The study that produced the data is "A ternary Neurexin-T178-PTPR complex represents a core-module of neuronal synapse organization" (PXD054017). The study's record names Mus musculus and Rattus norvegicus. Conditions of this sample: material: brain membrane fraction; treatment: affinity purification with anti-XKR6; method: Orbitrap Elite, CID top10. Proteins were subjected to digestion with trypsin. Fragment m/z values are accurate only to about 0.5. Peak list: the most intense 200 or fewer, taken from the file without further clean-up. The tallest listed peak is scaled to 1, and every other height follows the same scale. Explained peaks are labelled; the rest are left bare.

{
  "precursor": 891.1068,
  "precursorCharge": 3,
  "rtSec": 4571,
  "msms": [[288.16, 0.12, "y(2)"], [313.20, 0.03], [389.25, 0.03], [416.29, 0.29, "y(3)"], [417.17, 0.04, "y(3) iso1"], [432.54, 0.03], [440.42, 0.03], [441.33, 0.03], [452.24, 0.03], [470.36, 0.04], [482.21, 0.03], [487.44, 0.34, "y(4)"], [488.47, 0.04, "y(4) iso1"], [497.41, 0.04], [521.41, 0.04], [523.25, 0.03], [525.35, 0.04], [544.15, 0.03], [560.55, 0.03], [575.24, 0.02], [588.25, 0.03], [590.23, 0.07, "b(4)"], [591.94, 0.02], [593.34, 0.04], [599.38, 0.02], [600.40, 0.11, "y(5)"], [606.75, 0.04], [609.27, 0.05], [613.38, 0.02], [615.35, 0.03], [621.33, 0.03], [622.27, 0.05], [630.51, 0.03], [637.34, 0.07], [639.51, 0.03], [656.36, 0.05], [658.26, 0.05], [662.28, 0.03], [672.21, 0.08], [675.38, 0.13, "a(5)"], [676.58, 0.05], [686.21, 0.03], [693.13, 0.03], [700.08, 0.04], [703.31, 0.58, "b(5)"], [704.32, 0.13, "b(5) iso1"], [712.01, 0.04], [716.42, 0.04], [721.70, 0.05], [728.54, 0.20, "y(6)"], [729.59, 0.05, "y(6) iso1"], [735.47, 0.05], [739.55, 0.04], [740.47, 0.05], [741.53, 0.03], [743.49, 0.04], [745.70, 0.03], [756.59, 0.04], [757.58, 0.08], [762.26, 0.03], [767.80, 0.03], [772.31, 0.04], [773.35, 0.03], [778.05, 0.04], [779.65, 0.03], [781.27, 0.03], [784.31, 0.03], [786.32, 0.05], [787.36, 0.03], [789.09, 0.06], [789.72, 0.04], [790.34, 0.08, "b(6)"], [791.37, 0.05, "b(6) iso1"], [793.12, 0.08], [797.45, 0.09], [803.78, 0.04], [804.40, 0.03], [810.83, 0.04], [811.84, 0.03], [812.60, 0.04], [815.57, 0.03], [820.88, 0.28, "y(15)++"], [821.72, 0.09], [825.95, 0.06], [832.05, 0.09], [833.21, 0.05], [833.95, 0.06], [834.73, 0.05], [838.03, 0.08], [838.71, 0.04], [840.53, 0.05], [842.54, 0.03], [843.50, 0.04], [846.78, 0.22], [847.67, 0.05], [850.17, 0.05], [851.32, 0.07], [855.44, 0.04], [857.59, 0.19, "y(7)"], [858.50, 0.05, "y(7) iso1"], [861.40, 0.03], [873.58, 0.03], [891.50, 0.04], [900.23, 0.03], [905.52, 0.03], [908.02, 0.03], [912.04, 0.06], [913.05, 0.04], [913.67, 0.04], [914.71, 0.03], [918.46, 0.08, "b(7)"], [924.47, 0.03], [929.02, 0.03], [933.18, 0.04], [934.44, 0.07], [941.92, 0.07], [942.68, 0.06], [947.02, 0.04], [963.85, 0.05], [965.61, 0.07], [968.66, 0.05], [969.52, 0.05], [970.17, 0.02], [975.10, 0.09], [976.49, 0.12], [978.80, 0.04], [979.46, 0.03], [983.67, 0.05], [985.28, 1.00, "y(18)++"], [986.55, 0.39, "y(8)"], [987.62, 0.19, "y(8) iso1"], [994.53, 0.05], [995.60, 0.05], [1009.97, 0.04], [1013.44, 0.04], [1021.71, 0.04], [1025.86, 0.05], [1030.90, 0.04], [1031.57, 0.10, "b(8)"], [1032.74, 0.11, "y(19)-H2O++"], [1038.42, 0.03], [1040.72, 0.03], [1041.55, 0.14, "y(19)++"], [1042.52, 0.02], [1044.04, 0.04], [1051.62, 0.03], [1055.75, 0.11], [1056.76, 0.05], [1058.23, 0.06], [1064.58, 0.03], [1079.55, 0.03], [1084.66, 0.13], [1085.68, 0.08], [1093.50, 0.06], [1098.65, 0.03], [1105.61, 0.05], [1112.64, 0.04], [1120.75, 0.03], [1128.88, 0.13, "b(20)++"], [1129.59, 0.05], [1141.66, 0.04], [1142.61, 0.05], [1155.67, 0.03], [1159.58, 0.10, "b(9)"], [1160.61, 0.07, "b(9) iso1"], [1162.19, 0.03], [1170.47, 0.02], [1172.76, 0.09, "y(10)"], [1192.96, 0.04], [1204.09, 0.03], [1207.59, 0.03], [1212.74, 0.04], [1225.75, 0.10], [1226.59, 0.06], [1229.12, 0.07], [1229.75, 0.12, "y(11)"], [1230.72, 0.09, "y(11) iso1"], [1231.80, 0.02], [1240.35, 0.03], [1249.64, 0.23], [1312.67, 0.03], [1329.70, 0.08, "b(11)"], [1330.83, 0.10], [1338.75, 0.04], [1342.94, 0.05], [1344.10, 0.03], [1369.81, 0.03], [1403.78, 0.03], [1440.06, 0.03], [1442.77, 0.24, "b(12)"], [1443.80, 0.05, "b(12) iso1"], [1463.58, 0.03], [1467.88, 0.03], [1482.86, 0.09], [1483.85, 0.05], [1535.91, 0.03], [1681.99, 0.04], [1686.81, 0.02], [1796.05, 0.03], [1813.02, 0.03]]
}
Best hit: YC[Trioxidation]M[Oxidation]QLSQIQGLIGSVEEQLAQLR (confidence 85%) or something unlisted (confidence 15%)
Mods: trioxidation on C2 and oxidation on M3
Calculated monoisotopic mass: 2670.2993 Da
Share of listed intensity explained: 43%
Bond coverage: 16 of 22
Protein: Keratin, type I cytoskeletal 16 (KRT16, P08779)
Protein positions: 368-390
Residues whose order the peaks leave open: Y1-Q4, G10-L11, S14-V15, L22-R23